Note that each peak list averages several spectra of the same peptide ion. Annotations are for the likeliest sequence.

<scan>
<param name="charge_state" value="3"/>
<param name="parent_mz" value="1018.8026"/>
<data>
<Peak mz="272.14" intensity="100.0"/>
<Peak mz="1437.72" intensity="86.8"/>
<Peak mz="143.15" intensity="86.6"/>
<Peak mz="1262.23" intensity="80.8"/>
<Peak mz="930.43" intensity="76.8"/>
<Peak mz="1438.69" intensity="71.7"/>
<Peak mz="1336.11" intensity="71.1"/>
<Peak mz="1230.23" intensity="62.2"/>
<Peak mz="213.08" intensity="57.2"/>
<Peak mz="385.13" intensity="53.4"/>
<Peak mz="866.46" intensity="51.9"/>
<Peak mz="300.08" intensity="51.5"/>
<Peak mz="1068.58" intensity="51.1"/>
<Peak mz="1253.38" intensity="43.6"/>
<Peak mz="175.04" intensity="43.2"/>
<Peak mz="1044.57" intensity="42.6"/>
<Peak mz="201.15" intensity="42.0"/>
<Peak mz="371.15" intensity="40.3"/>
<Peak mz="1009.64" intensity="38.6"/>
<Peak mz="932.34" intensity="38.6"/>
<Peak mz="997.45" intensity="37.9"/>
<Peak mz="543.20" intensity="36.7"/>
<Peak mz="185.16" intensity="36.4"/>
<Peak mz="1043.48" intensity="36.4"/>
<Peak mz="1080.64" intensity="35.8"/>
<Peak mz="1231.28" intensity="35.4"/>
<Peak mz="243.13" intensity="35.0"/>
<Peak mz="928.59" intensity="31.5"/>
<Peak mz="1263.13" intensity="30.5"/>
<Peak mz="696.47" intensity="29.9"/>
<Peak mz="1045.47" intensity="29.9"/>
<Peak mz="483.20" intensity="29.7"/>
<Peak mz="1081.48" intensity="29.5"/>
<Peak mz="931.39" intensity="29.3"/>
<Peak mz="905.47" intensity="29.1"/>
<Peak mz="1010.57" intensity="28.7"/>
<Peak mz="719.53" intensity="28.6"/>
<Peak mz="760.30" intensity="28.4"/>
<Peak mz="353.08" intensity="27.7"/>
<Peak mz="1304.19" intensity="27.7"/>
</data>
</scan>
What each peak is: b2 (143.15), y1 (175.04), b3 (272.14), b4 (385.13), y6 (760.30), y26+++ (928.59), y8 (930.43), y8 M+1 (931.39), b20-H2O++ (997.45), y19++ (1009.64), y9 (1043.48), y21++ (1080.64), y24++ (1262.23)
Best match: AAELFSEM[Oxidation]AATGHTADASAYLGLM[Oxidation]EAHTR
Conf.: 0.90
Runners-up: none
Matched intensity: 37%
Cleavages seen: 10 of 28

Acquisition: Sample: Zea mays. Method used for fragmentation: HCD. The fragment scans are low resolution (about ±0.5 m/z).